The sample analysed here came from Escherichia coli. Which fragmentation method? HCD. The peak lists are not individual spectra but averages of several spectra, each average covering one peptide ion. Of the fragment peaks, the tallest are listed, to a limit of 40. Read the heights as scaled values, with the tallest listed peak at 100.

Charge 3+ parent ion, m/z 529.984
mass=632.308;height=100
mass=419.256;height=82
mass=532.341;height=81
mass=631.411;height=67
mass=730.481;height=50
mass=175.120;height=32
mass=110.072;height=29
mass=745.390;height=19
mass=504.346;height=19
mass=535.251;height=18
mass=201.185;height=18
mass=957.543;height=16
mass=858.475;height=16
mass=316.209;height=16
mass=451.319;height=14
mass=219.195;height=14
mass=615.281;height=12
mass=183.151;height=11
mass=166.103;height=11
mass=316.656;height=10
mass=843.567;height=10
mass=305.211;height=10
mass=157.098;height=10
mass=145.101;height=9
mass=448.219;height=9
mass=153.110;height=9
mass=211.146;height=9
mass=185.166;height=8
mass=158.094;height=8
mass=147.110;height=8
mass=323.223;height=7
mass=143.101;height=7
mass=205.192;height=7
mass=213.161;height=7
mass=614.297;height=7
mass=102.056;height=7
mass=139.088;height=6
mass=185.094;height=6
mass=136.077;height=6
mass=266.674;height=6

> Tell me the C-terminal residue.
That is arginine (R).

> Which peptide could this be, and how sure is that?
(itraq8)-NIVVILPSSGER
Conf.: 99%

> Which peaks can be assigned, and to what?
102.056	immonium E
157.098	internal-PS-CO
158.094	y1-NH3
175.120	y1
183.151	internal-LP-CO
185.094	internal-PS
185.166	internal-IV-CO
211.146	internal-LP
213.161	internal-IV
305.211	tag ion
316.656	y6 2+
419.256	b1
448.219	y4
504.346	a2
532.341	b2
535.251	y5
614.297	y6-H2O
615.281	y6-NH3
631.411	b3
632.308	y6
730.481	b4
745.390	y7
843.567	b5
858.475	y8
957.543	y9

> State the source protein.
Cysteine synthase A (cysK, P0ABK5), residues 294 to 305.

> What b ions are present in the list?
b1, b2, b3, b4 and b5.